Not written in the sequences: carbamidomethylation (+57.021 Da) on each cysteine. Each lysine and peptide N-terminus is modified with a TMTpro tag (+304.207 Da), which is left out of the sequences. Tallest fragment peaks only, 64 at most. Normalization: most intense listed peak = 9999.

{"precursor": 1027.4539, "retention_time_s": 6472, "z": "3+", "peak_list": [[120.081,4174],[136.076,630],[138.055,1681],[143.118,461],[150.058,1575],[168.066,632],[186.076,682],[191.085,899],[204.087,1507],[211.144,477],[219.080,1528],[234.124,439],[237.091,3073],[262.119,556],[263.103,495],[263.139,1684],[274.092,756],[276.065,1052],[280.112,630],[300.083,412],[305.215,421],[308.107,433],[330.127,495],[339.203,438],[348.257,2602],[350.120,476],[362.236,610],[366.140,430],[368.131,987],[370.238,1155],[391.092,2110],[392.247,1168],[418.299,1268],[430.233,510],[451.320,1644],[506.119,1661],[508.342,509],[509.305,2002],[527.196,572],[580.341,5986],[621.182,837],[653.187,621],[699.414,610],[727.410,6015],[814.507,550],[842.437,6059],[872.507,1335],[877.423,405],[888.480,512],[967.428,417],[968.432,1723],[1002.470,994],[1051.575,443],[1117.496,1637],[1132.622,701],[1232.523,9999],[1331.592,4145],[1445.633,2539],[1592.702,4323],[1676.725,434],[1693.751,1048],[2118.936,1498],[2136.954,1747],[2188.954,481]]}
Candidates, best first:
  GFAFDCDDVNFTTDNLCFVGLMSM - very strong, 99%
Modifications: only the fixed ones | Calculated monoisotopic mass: 3079.3396 Da | Error: +0.1 ppm | Backbone bonds with an ion: 16 of 23 | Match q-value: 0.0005 | Protein: Sodium/potassium-transporting ATPase subunit alpha-3 (Atp1a3, P06687) | Location: 558-581 | Species: Rattus norvegicus | Termini: one end was not made by the enzyme | Order not shown by the fragments: T13-L16, C17-L21
Interpreted peaks: y1+ (150.058), y2+ (237.091), y3+ (368.131), b1+ (362.236), b2+ (509.305), b3+ (580.341), b4+ (727.410), b5+ (842.437), b6+ (1002.470), b7+ (1117.496), b8+ (1232.523), b9+ (1331.592), b10+ (1445.633), b11+ (1592.702), b12+ (1693.751), b16+ (2136.954), y2-H2O+ (219.080), y3-H2O+ (350.120), b12-NH3+ (1676.725), b16-H2O+ (2118.936), a4+ (699.414), internal NF-CO (234.124), internal NF (262.119), internal FD (263.103), internal DC (276.065), internal CF-CO (280.112), internal CF (308.107), internal DCD (391.092), internal DCDD (506.119), imm F (120.081), cleaved tag (305.215)

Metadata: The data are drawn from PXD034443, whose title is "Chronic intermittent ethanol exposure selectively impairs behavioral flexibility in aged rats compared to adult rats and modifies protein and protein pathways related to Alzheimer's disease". Sample from Rattus norvegicus. Sample conditions: material: hippocampus; time: aged (70 weeks old at start); tmt mix: ethanol gavage and water gavage rats; fraction: 3. Cleavage enzyme: trypsin. Which instrument? Q Exactive HF.